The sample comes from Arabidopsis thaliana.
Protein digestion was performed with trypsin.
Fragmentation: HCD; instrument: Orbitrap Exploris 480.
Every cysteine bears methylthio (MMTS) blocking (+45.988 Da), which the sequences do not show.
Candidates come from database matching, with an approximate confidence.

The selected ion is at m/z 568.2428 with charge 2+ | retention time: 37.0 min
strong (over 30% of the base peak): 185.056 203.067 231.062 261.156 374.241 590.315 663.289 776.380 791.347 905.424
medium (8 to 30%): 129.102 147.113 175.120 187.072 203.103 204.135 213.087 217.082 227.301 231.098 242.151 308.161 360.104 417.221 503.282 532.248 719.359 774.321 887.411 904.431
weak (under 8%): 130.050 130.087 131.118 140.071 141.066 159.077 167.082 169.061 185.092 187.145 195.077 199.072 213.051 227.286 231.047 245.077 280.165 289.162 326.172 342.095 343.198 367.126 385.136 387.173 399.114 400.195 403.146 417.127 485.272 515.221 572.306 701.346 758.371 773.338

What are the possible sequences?
DDEGESELGGK
Probability: 99%

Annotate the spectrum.
y1-H2O 129.102; y1-NH3 130.087; y1 147.113; int EG-CO 159.077; int EG-H2O 169.061; int EG 187.072; int ES-H2O 199.072; a2 203.067; y2 204.135; b2-H2O 213.051; int ES 217.082; b2 231.062; int DE 245.077; y3 261.156; b3-H2O 342.095; b3 360.104; y4 374.241; b4-H2O 399.114; int EGES 403.146; b4 417.127; y5-H2O 485.272; y5 503.282; y6-H2O 572.306; y6 590.315; y7-H2O 701.346; y7 719.359; y8-H2O 758.371; y8 776.380; y9-H2O 887.411; y9 905.424

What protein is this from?
Translocase of chloroplast 159, chloroplastic (TOC159, O81283), residues 193 to 203 (not unique: other genes encoding it, 4).

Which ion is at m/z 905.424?
m/z 905.424 corresponds to y9, i.e. the last 9 residues (EGESELGGK), charge 1+.